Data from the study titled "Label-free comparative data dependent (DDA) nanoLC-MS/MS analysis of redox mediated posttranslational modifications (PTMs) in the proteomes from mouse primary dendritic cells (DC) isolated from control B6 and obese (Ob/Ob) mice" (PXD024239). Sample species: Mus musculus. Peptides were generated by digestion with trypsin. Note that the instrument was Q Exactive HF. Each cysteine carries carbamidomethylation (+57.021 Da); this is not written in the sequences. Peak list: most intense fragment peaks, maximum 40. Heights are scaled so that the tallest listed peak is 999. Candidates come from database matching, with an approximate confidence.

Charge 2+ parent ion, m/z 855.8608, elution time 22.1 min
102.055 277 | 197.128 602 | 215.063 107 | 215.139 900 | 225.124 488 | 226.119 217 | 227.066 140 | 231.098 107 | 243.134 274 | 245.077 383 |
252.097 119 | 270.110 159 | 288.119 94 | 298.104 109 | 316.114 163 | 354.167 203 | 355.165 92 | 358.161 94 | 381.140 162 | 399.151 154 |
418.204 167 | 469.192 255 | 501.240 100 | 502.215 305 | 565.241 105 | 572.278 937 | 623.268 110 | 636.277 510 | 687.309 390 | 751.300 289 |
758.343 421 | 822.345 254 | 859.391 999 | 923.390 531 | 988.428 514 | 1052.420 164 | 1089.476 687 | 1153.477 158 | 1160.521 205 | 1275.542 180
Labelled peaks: 418.204 is y3 +NRE; 565.241 is y4 +M(ox); 636.277 is y5 +A; 751.300 is y6 +D; 822.345 is y7 +A; 923.390 is y8 +T; 1153.477 is y10 +TE; 243.134 is b2 +EL; 501.240 is y4-CH4SO; 572.278 is y5-CH4SO; 687.309 is y6-CH4SO; 758.343 is y7-CH4SO; 859.391 is y8-CH4SO; 988.428 is y9-CH4SO; 1089.476 is y10-CH4SO; 1160.521 is y11-CH4SO; 1275.542 is y12-CH4SO; 225.124 is b2-H2O; 354.167 is b3-H2O; 469.192 is b4-H2O; 102.055 is a1; 215.139 is a2; 270.110 is internal DAT-H2O; 288.119 is internal DAT; 298.104 is internal EDA-H2O; 316.114 is internal EDA; 358.161 is internal LED
Best hit: ELEDATETADAM(ox)NRE, 99%
Chemical formula: C66H107N19O32S
Calculated mass: 1709.7050 Da
Precursor error: +1.2 ppm
Source protein: Myosin-9 (Myh9, Q8VDD5)
Residues: 1899-1913
Taxon: Mus musculus
Observed mass: 1709.707 Da
Residues whose order the peaks leave open: E1-L2, E3-A5, T6-E7, N13-E15